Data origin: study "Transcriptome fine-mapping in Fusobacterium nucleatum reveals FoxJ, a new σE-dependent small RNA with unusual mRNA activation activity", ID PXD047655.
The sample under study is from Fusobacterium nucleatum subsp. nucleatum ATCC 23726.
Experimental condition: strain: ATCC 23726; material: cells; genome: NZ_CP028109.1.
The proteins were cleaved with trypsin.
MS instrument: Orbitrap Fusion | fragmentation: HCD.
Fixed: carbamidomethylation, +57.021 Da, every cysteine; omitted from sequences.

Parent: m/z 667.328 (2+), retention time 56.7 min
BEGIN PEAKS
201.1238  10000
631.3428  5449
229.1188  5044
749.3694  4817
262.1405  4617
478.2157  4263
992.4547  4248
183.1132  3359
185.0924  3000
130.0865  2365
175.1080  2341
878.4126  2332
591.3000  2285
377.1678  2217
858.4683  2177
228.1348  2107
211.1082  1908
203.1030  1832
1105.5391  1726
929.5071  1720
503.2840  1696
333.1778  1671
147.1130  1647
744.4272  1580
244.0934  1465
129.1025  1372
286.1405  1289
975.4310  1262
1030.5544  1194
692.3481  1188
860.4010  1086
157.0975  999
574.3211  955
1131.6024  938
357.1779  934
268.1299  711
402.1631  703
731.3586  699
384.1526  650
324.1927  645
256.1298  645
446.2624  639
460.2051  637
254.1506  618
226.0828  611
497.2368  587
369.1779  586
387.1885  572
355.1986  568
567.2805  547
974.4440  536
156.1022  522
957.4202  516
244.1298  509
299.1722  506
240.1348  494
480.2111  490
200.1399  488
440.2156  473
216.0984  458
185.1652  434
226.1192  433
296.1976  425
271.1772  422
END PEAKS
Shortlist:
- EVINEGTLTDDK, probability 99%
Chemical formula: C55H92N14O24
Intensity explained: 61%
Cleavages seen: 10 of 11
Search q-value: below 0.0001
Taxon: Fusobacterium nucleatum
Fragment ions: y1-H2O 129.1025 | y1-NH3 130.0865 | y1 147.1130 | IN-CO internal 200.1399 | a2 201.1238 | b2-H2O 211.1082 | NE-CO internal 216.0984 | NE-H2O internal 226.0828 | IN internal 228.1348 | b2 229.1188 | NE internal 244.0934 | y2-H2O 244.1298 | y2 262.1405 | b3-H2O 324.1927 | INE internal 357.1779 | y3 377.1678 | NEGT internal 402.1631 | y4-H2O 460.2051 | y4 478.2157 | b5-H2O 567.2805 | y5 591.3000 | y6 692.3481 | y7-H2O 731.3586 | y7 749.3694 | y8-H2O 860.4010 | y8 878.4126 | y9-H2O 974.4440 | y9-NH3 975.4310 | y9 992.4547 | y10 1105.5391
Probable second peptide in the scan: TTTTANIGAGLADK [z=2] - b2 203.1030 | y3 333.1778 | y4 446.2624 | y5 503.2840 | y6 574.3211 | y7 631.3428 | y8 744.4272 | y9 858.4683 | y10 929.5071 | y11 1030.5544 | y12 1131.6024